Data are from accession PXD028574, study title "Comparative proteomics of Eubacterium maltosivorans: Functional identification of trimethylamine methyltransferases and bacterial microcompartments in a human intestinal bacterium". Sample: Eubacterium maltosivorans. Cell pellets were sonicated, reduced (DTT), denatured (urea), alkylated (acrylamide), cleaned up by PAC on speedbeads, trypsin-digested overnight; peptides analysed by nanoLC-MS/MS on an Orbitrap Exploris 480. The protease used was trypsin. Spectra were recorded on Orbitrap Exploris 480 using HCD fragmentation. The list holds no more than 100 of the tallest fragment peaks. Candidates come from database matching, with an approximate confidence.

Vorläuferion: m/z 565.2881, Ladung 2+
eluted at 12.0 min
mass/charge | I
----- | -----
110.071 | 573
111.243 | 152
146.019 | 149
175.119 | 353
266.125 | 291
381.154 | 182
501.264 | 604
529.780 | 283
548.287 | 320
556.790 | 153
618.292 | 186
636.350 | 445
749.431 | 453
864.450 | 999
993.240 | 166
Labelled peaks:
  175.119 y1 +R
  636.350 y5
  749.431 y6 +I
  864.450 y7 +D
  501.264 y8 2+ +H
  529.780 y9 2+ +G
  266.125 b3 +AGH
  381.154 b4 +D
  110.071 Imm-H
Best hit: AGHDINYLAR - 99%
PTMs: none | Elemental formula: C49H76N16O15 | Theoretical neutral mass: 1128.5676 Da | Precursor mass error: -5.3 ppm | Intensity explained: 79% | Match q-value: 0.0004 | Taxon: Eubacterium maltosivorans | Order taken from the database: N6-A9